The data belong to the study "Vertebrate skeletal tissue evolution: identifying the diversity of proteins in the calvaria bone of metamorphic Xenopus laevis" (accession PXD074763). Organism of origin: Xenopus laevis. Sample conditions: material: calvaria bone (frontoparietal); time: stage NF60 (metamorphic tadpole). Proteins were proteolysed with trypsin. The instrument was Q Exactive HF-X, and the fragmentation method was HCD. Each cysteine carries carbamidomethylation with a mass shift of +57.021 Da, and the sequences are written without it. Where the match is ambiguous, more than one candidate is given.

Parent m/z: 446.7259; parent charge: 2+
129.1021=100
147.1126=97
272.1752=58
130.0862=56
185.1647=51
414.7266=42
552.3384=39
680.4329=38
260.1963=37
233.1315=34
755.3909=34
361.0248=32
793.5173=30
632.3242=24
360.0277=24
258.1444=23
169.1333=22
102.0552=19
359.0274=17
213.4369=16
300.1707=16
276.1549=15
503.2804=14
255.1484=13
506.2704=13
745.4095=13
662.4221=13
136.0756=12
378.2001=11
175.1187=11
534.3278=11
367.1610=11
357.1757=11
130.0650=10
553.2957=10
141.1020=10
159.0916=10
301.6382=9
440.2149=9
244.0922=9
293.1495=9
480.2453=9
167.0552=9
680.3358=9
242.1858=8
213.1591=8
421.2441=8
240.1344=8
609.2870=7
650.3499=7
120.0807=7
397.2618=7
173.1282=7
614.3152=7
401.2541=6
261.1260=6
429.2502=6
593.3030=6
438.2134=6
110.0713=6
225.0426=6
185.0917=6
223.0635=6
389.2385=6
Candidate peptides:
1. M(ox)LENIEK, 0.99
Modifications: oxidation on M1 | Calculated monoisotopic mass: 891.4372 Da | Error: +0.1 ppm | Explained intensity: 41% | Bond coverage: 6 of 6 | Residues whose order the peaks leave open: none
Peak assignments: immonium E at 102.0552; y(1)-H2O at 129.1021; y(1)-NH3 at 130.0862; y(1) at 147.1126; a(2) at 233.1315; y(2)-H2O at 258.1444; b(2) at 261.1260; y(2) at 276.1549; int(LEN) at 357.1757; y(3) at 389.2385; parent-CH4SO^2 at 414.7266; parent-NH3^2 at 438.2134; b(4)-CH4SO at 440.2149; y(4) at 503.2804; b(5)-CH4SO at 553.2957; y(5)-H2O at 614.3152; y(5) at 632.3242; y(6) at 745.4095